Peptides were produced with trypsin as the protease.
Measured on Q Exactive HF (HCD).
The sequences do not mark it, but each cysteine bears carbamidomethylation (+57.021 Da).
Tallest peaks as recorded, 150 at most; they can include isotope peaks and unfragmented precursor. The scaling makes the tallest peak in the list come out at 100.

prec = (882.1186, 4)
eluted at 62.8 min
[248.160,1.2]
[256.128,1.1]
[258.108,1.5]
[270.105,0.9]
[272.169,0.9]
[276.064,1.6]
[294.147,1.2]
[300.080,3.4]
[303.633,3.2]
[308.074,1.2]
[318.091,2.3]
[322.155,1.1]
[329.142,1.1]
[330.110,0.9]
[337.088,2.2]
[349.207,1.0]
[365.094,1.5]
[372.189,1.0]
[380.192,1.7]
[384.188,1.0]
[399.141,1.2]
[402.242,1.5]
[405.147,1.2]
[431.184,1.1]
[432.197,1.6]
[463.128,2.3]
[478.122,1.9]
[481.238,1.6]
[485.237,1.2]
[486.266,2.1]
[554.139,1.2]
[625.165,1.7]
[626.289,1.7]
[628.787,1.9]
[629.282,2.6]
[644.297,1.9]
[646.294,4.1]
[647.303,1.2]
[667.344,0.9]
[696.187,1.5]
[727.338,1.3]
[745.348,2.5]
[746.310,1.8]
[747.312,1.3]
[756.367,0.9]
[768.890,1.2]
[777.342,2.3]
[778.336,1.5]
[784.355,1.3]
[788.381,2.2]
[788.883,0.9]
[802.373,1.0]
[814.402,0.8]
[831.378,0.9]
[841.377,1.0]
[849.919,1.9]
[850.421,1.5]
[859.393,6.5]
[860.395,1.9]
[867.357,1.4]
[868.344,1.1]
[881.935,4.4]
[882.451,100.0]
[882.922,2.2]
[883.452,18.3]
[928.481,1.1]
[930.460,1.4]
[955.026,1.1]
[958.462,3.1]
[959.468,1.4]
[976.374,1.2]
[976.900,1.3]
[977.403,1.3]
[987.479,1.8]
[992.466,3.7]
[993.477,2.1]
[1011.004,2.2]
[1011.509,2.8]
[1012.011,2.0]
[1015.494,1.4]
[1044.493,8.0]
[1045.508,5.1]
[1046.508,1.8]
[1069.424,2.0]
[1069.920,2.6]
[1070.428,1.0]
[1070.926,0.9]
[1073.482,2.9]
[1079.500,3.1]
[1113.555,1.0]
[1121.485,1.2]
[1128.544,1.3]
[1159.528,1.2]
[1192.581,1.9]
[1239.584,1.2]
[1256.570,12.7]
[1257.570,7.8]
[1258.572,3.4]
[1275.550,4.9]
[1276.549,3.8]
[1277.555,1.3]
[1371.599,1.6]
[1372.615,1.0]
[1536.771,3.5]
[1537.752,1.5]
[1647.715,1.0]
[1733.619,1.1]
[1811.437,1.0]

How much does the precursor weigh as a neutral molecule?
First m/z − 1.00728, then × 4: 3524.445 Da.

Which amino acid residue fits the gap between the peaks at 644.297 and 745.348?
The two peaks differ by 101.051; this matches threonine (T), residue mass 101.048.

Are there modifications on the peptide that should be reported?
Yes, record oxidation on M17.

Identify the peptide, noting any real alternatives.
IEHTYTGGVDSDLGEAM(ox)SDCDPDGPLMCHTTK
Reliability: confident

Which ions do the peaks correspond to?
248.160 y2, 349.207 y3, 486.266 y4, 646.294 y5, 777.342 y6, 987.479 y8, 1044.493 y9, 1159.528 y10, 1256.570 y11, 628.787 y11^2, 1371.599 y12, 867.357 y15^2, 976.374 y17^2, 1069.424 y19^2, 380.192 b3, 481.238 b4, 644.297 b5, 745.348 b6, 802.373 b7, 859.393 b8, 958.462 b9, 1073.482 b10, 1275.550 b12, 485.237 y8-H2O^2, 626.289 b5-H2O, 727.338 b6-H2O, 784.355 b7-H2O, 841.377 b8-H2O, 629.282 b12-H2O^2, 930.460 a9, 258.108 int(GEA), 270.105 int(PDG), 276.064 int(DC), 300.080 int(DSD-H2O), 318.091 int(DSD), 329.142 int(GGVD), 399.141 int(CHT), 478.122 int(SDCD), 647.303 y5 isotope, 860.395 b8 isotope, 959.468 b9 isotope, 1069.920 y19^2 isotope, 1070.428 y19^2 2nd isotope, 1070.926 y19^2 3rd isotope, 1257.570 y11 isotope, 1258.572 y11 2nd isotope, 1276.549 b12 isotope, 1277.555 b12 2nd isotope

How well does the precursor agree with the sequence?
From the calculated m/z, 882.1192, an error of -0.7 ppm follows.

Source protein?
116 kDa U5 small nuclear ribonucleoprotein component (EFTUD2, Q15029, Homo sapiens), residues 449 to 480.

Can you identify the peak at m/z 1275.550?
m/z 1275.550 is labelled b12, which refers to the first 12 residues (IEHTYTGGVDSD), charge 1+.

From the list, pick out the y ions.
y2, y3, y4, y5, y6, y8, y9, y10, y11, y12, y15, y17 and y19.